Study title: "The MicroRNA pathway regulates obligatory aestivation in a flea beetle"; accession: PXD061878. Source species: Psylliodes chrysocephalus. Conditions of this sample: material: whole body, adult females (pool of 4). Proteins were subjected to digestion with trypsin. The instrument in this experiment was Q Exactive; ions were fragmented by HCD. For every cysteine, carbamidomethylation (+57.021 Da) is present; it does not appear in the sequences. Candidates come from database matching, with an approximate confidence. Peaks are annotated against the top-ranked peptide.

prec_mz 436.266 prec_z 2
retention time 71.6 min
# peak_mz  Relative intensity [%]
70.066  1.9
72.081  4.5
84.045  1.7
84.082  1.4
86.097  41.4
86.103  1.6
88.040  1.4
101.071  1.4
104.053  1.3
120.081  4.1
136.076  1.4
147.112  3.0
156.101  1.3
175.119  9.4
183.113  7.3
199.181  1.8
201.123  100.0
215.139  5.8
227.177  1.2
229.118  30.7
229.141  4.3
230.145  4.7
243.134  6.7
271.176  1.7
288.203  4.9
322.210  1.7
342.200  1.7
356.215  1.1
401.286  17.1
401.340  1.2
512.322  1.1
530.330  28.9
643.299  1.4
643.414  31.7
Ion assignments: 175.119 (y1 +R); 288.203 (y2 +L); 401.286 (y3 +L); 530.330 (y4 +E); 643.414 (y5 +L); 322.210 (y5^2); 229.118 (b2 +DL); 342.200 (b3 +L); 271.176 (y2-17); 512.322 (y4-18); 88.040 (a1); 201.123 (a2); 199.181 (internal LL-28); 215.139 (internal LE-28); 227.177 (internal LL); 243.134 (internal LE); 356.215 (internal LLE); 84.045 (imm E-18); 86.097 (imm L/I)
Plausible peptides:
- DLLELLR: firm, 98%
Matched intensity: 88% | Backbone bonds with an ion: 5 of 6 | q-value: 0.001 | Organism: Psylliodes chrysocephalus | Neutral mass: 870.517 Da | Residues whose order the peaks leave open: D1-L2